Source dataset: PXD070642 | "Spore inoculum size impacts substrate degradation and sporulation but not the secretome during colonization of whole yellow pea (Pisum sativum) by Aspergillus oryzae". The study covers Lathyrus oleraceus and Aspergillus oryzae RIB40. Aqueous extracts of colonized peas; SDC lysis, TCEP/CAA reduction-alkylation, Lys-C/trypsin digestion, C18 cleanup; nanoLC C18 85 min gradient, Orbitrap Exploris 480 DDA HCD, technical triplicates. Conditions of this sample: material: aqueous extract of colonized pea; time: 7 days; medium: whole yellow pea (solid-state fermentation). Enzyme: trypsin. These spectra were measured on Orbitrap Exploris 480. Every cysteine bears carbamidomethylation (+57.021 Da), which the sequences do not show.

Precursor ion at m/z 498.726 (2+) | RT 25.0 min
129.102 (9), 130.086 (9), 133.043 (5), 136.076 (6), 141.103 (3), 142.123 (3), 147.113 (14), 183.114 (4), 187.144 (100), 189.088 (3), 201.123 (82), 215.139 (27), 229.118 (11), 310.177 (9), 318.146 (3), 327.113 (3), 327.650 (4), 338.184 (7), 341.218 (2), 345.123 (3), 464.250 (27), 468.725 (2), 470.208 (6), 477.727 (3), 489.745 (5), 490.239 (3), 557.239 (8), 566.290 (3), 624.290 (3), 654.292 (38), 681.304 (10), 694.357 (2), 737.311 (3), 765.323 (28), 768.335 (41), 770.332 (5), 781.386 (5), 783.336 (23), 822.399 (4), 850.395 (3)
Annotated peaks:
y1	147.11
y2	310.18
y4	464.25
y6	681.30
y7	768.34
b2	229.12
y1-H2O	129.10
y1-NH3	130.09
a2	201.12
int(PGY)	318.15
imm C(cam)	133.04
imm Y	136.08
Possible identities:
  DLSGCPGYK, 0.99
Elemental formula: C42H65N11O15S; Bonds covered: 5 of 8; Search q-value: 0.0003; From protein: DNA, SC038 (AO090038000471, Q2U2F8); Location: 39-47; Species: Aspergillus oryzae; Residues the ladder does not order: D1-L2, G4-C5, P6-G7